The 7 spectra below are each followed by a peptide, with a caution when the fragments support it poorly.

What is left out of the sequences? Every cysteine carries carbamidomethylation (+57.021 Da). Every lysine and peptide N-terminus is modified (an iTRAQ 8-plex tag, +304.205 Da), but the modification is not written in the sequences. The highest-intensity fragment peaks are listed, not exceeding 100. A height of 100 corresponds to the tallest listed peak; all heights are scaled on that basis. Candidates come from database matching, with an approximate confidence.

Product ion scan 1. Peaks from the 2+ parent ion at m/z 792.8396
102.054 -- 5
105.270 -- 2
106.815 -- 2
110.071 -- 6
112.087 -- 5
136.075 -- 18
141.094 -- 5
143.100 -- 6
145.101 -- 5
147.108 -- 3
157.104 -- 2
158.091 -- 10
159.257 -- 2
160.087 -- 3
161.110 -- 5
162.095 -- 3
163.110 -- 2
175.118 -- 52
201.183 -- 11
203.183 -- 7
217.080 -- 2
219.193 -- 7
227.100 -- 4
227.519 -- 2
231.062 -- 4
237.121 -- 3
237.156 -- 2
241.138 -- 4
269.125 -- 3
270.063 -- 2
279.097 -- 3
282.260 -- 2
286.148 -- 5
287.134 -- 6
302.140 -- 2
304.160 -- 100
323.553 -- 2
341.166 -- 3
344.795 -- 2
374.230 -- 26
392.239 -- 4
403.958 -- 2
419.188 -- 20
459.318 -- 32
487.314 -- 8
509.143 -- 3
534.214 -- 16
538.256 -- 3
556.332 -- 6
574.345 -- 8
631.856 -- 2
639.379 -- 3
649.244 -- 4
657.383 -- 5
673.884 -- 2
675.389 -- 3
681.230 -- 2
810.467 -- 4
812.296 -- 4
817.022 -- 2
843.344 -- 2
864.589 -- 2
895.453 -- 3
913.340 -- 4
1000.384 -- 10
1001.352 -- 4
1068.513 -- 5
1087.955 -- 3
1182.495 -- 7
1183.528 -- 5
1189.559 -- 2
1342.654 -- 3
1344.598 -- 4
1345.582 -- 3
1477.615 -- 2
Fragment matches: y(1) = 175.12; y(2) = 304.16; y(3) = 419.19; y(4) = 534.21; y(5) = 649.24; y(6) = 812.30; y(8) = 1000.38; y(1)-NH3 = 158.09; y(2)-H2O = 286.15; y(2)-NH3 = 287.13; b(2)-H3PO4 = 487.31; b(3)-H3PO4 = 574.35; b(4)-H3PO4 = 675.39; b(7)-H3PO4 = 1068.51; b(8)-H3PO4 = 1183.53; int. DD = 231.06; int. YD = 279.10; int. YDDD = 509.14; imm E = 102.05; imm R-NH3 = 112.09; imm Y = 136.08
Putative peptide: S[Phospho]ISTYDDDER (prob. 95%)
Calculated mass: 1583.6659 Da
Matched intensity: 55%
Order taken from the database: S1-I2, S3-T4

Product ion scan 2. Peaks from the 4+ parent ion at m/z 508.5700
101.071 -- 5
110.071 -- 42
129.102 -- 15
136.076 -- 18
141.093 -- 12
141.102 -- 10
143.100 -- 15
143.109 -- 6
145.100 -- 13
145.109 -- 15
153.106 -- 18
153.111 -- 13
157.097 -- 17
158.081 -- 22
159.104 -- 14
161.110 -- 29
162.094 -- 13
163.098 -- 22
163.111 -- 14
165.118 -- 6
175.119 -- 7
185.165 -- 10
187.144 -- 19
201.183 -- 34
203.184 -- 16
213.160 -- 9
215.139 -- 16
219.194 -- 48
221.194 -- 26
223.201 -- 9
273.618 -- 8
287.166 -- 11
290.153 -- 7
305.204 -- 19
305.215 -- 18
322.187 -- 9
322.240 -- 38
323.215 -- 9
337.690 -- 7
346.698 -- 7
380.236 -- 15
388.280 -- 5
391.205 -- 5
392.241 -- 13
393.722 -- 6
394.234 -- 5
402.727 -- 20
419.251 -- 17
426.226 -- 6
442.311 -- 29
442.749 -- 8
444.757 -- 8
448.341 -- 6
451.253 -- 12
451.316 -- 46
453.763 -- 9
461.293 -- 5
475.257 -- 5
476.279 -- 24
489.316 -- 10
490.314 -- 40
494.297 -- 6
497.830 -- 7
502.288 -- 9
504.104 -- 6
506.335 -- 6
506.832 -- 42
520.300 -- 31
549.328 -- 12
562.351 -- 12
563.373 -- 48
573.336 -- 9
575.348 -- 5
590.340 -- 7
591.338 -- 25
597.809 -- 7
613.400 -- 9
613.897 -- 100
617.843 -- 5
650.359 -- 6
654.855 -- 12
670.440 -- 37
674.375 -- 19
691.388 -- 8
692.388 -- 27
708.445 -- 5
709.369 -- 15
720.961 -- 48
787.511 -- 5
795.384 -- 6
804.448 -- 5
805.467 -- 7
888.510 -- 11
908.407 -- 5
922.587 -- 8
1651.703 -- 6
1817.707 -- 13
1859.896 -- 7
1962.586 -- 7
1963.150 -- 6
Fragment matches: y(1) = 451.32; y(2)++ = 442.31; y(3)++ = 506.83; y(4)++ = 563.37; y(5)++ = 613.90; y(6)++ = 670.44; y(7)++ = 720.96; b(1) = 419.25; b(2) = 520.30; b(3) = 591.34; b(4) = 692.39; b(5) = 805.47; y(3)-H2O++ = 497.83; b(2)-H2O = 502.29; b(4)-H2O = 674.38; b(6)-H2O = 888.51; whole tag = 305.22
Putative peptide: NTATITLEKK (prob. 99%)
Calculated mass: 2030.2504 Da
Matched intensity: 34%
Order taken from the database: none

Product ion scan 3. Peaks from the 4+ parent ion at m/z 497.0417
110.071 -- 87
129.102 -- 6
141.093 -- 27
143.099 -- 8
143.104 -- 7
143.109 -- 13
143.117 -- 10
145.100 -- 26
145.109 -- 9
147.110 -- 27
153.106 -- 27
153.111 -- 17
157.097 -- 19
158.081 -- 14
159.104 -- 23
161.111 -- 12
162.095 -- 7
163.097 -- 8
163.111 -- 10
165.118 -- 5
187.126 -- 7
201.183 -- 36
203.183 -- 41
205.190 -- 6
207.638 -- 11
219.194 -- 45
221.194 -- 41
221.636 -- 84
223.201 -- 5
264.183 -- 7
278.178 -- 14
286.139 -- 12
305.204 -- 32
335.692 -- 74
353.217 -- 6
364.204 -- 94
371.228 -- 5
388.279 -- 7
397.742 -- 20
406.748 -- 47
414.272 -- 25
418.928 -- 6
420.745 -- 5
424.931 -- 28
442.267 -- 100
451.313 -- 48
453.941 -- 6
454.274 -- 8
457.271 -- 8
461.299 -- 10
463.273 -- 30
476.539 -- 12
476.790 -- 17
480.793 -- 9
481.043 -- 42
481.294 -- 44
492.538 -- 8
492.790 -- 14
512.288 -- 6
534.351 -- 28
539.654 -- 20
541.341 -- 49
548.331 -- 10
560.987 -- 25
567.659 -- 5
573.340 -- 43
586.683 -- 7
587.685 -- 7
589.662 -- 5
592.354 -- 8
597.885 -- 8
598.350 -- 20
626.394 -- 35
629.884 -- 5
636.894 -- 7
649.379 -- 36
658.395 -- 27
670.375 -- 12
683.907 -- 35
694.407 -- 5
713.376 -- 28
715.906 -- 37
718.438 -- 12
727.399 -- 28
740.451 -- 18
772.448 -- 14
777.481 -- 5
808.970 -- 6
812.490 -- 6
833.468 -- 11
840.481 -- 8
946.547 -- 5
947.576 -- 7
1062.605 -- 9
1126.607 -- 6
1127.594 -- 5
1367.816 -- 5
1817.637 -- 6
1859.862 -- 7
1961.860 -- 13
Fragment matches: y(1) = 451.31; y(2) = 598.35; y(3) = 713.38; y(4)++ = 573.34; y(5)++ = 629.88; y(6)++ = 658.40; y(7)++ = 715.91; y(8)++ = 772.45; b(1) = 442.27; b(1)++ = 221.64; b(2)++ = 278.18; b(3) = 670.38; b(3)++ = 335.69; b(4) = 727.40; b(4)++ = 364.20; b(5) = 840.48; b(5)++ = 420.75; b(6)++ = 636.89; b(6)+++ = 424.93; b(7)++ = 694.41; b(7)+++ = 463.27; b(8)+++ = 512.29; y(2)-CH4SO = 534.35; y(3)-CH4SO = 649.38; y(4)-CH4SO++ = 541.34; y(5)-CH4SO++ = 597.89; y(6)-CH4SO++ = 626.39; y(7)-CH4SO++ = 683.91; y(8)-CH4SO++ = 740.45; a(1) = 414.27; a(5) = 812.49; parent-CH4SO++++ = 481.04; parent-H2O++++ = 492.54; parent-NH3++++ = 492.79; int. LDG = 286.14; int. KD = 548.33; int. DGIK = 718.44; imm H = 110.07; parent-CH4SO++++ isotope = 481.29
Putative peptide: HLDGIKDM[Oxidation]K (prob. 99%)
Calculated mass: 1984.1544 Da
Matched intensity: 59%
Order taken from the database: none

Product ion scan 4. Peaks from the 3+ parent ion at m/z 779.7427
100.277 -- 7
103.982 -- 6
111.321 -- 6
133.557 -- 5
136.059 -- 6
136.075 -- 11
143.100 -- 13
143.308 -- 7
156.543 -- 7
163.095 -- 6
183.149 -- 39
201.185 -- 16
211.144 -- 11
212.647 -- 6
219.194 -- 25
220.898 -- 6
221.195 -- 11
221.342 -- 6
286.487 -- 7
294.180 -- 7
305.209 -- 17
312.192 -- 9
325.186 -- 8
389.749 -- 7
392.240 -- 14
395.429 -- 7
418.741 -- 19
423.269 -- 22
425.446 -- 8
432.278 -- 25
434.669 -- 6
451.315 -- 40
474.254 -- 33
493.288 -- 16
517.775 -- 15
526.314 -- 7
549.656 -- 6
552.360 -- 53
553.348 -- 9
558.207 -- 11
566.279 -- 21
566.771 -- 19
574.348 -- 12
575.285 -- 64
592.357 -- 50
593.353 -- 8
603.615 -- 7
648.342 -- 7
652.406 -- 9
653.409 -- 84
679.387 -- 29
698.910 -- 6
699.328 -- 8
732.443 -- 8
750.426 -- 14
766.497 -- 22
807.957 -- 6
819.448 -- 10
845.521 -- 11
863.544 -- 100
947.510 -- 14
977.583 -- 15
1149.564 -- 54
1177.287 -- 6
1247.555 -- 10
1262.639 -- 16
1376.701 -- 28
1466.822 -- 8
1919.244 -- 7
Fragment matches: y(1) = 451.32; y(2) = 552.36; y(3) = 653.41; y(4) = 766.50; y(5) = 863.54; y(5)++ = 432.28; y(6) = 977.58; b(1) = 392.24; b(2) = 493.29; b(3) = 592.36; b(4) = 679.39; b(5) = 750.43; y(5)-H2O = 845.52; y(5)-H2O++ = 423.27; b(3)-H2O = 574.35; b(6)-H3PO4 = 819.45; b(7)-H3PO4 = 947.51; b(9)-H3PO4 = 1149.56; b(10)-H3PO4 = 1262.64; b(11)-H3PO4 = 1376.70; int. PL-CO = 183.15; int. PL = 211.14; int. PLT-H2O = 294.18; int. PLT = 312.19; int. LNP = 325.19; whole tag = 305.21; b(3) isotope = 593.35
Putative peptide: STVSAS[Phospho]QSDLNPLTTK (prob. 95%)
Calculated mass: 2336.2086 Da
Matched intensity: 61%
Order taken from the database: S6-L10

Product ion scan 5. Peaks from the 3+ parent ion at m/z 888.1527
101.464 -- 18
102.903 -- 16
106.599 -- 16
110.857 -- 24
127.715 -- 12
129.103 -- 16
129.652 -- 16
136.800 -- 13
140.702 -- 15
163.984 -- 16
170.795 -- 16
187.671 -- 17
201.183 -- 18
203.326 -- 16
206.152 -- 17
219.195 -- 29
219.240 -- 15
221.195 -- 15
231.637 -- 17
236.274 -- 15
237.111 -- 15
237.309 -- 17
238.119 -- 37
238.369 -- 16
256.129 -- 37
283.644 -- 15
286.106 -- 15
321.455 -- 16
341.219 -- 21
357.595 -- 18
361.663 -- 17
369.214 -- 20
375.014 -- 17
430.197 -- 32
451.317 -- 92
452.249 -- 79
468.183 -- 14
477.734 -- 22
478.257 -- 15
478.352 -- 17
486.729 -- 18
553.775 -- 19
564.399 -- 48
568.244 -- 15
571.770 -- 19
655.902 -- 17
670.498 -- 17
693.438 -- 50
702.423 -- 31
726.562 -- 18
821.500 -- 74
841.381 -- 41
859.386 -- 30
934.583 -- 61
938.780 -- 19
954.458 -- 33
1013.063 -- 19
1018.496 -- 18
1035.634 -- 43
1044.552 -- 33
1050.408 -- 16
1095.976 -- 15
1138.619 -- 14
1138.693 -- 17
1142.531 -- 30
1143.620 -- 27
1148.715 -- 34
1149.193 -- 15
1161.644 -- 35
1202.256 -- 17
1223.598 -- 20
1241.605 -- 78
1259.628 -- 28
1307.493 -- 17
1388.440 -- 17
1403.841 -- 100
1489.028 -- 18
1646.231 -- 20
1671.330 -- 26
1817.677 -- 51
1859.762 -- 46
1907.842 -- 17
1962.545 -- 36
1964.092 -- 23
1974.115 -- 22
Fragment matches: y(1) = 451.32; y(2) = 564.40; y(3) = 693.44; y(4) = 821.50; y(5) = 934.58; y(6) = 1035.63; y(7) = 1148.72; y(10) = 1403.84; y(10)++ = 702.42; b(5) = 859.39; b(9) = 1259.63; b(5)-H2O = 841.38; b(6)-H2O = 954.46; b(8)-H2O = 1142.53; b(9)-H3PO4 = 1161.64; b(9)-H2O = 1241.61; int. PSA-H2O = 238.12; int. PSA = 256.13; int. PSAL = 369.21
Putative peptide: SQS[Phospho]ATLSTVPSALTIQELK (prob. 70%); alternatively S[Phospho]QSATLSTVPSALTIQELK (prob. 30%)

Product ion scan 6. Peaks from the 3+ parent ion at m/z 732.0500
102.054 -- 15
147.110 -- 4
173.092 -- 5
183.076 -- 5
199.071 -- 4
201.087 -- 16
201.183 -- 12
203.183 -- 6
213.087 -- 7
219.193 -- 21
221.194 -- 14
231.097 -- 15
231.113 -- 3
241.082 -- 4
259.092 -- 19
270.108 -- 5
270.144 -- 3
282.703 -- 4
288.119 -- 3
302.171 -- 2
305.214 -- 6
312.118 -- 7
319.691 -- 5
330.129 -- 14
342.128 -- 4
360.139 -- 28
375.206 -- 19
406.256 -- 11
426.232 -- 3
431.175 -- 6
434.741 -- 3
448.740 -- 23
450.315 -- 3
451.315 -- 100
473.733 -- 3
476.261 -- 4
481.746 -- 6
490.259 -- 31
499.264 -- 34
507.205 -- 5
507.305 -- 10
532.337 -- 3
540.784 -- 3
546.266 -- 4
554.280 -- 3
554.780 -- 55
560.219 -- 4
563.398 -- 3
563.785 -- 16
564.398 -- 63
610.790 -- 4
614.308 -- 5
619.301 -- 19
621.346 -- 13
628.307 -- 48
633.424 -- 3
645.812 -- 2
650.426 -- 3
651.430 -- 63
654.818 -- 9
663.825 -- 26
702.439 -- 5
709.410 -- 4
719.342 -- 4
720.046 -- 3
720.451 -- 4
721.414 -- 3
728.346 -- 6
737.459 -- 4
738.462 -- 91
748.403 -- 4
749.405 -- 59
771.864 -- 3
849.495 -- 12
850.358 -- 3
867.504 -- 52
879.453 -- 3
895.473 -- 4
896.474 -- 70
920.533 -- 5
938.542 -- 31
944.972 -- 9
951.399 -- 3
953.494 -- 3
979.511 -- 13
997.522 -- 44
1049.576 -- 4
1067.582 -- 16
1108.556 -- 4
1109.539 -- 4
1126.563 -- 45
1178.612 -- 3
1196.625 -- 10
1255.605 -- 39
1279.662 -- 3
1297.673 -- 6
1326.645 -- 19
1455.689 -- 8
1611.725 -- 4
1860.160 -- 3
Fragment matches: y(1) = 451.32; y(2) = 564.40; y(2)++ = 282.70; y(3) = 651.43; y(4) = 738.46; y(5) = 867.50; y(6) = 938.54; y(7) = 1067.58; y(8) = 1196.63; y(9) = 1297.67; b(1) = 406.26; b(2) = 507.31; b(3) = 621.35; b(4) = 749.41; b(5) = 896.47; b(6) = 997.52; b(7) = 1126.56; b(8) = 1255.61; b(9) = 1326.65; b(10) = 1455.69; y(3)-H2O = 633.42; y(4)-H2O = 720.45; y(5)-H2O = 849.50; y(6)-H2O = 920.53; y(7)-H2O = 1049.58; y(8)-H2O = 1178.61; y(9)-H2O = 1279.66; b(5)-NH3 = 879.45; b(6)-H2O = 979.51; b(7)-H2O = 1108.56; b(7)-NH3 = 1109.54; b(12)-H2O = 1611.73; a(4) = 721.41; int. EA-CO = 173.09; int. EA-H2O = 183.08; int. EA = 201.09; int. TE-H2O = 213.09; int. TE = 231.10; int. EE-H2O = 241.08; int. EE = 259.09; int. AES-H2O = 270.11; int. AES = 288.12; int. EEA-H2O = 312.12; int. EEA = 330.13; int. TEE-H2O = 342.13; int. TEE = 360.14; int. TEEA = 431.18; int. FTEE = 507.21; imm E = 102.05; whole tag = 305.21
Putative peptide: TTNQFTEEAESSLK as its M+1 isotope (prob. 99%)
Calculated mass: 2192.1422 Da
Matched intensity: 68%
Order taken from the database: none

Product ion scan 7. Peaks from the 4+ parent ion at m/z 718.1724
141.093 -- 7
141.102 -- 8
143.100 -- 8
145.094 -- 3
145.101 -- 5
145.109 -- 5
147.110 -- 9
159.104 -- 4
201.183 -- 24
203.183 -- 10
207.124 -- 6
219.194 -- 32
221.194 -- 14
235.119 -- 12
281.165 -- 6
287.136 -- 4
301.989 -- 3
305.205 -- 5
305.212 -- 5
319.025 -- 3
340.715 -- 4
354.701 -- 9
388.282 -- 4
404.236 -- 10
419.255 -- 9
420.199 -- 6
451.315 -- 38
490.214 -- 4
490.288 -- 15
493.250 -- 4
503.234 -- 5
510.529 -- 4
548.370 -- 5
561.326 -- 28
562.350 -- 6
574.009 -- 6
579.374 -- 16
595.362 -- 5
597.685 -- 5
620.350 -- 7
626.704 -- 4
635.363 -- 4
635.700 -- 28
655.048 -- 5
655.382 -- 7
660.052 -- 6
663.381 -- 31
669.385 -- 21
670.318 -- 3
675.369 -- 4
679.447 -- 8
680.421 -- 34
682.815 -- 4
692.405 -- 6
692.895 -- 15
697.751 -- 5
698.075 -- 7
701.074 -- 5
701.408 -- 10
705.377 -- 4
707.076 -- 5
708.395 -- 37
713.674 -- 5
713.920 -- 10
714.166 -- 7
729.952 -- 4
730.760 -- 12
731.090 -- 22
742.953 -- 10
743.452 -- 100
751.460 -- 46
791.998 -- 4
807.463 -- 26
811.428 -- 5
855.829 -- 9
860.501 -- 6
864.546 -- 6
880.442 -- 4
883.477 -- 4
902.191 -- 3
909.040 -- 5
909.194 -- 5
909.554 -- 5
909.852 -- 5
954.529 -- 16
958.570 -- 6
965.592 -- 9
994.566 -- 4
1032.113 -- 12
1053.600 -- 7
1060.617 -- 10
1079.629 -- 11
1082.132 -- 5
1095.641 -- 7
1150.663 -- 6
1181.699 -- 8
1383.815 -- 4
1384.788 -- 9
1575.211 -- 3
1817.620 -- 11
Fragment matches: y(1) = 451.32; y(2) = 579.37; y(3) = 680.42; y(3)++ = 340.72; y(4) = 751.46; y(5) = 864.55; y(6) = 965.59; y(7) = 1079.63; y(8) = 1150.66; y(10) = 1384.79; y(10)++ = 692.90; y(11)++ = 909.04; y(12)++ = 958.57; y(13)++ = 1032.11; b(1) = 419.26; b(2) = 490.29; b(3) = 561.33; b(4) = 708.40; b(5) = 807.46; b(6) = 954.53; b(7) = 1053.60; b(8)++ = 743.45; b(10)++ = 860.50; b(10)+++ = 574.01; b(11)+++ = 597.69; b(12)+++ = 635.70; b(13)+++ = 669.39; b(14)+++ = 707.08; b(15)++ = 1095.64; b(15)+++ = 730.76; y(2)-NH3 = 562.35; y(9)-H2O++ = 635.36; y(16)-H2O++ = 1181.70; b(13)-H2O++ = 994.57; parent-H2O++++ = 713.67; parent-NH3++++ = 713.92; int. PH-CO = 207.12; int. PH = 235.12; int. ANT = 287.14; int. PHAN = 420.20; int. FVK = 679.45; whole tag = 305.21; parent-NH3++++ isotope = 714.17; b(15)+++ isotope = 731.09; y(11)++ isotope = 909.55
Putative peptide: NAAFVFVKPHANTLATQK (prob. 99%)
Calculated mass: 2868.6742 Da
Matched intensity: 63%
Order taken from the database: P9-H10

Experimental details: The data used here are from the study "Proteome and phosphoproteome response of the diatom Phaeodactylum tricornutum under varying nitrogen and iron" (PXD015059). Sampled organism(s): Phaeodactylum tricornutum. The diatom Phaeodactylum tricornutum was grown under varying iron levels over a diel cycle, or under short-term nitrogen changes with different nitrogen sources. The proteome and phosphoproteome were profiled with iTRAQ labelling to find phosphorylation changes tied to nutrient status. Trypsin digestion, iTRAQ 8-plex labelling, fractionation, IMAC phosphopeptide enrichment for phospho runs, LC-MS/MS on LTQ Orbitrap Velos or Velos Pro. Note that the instrument was LTQ Orbitrap Velos.